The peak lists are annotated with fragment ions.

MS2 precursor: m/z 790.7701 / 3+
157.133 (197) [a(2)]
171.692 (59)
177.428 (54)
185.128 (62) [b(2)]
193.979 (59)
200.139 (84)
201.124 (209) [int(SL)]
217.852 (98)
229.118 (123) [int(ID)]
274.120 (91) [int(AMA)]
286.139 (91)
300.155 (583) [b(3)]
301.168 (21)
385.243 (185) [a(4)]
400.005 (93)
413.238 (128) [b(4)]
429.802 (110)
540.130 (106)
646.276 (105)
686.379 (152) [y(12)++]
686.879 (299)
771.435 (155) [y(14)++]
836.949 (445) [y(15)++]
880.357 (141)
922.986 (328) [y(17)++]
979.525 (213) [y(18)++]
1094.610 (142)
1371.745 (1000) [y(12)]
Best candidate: AIDILTAMAVPVELTDRDSLVK - 90%
Mods: none; Monoisotopic mass: 2369.2876 Da; Bond coverage: 7 of 21; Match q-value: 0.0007; Neutral mass: 2369.288 Da

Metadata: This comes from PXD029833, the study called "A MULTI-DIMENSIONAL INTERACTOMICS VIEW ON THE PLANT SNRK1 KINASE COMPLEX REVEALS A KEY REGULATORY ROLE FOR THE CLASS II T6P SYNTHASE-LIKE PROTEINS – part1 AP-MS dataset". The biological source of the sample is Arabidopsis thaliana. Enzyme: trypsin.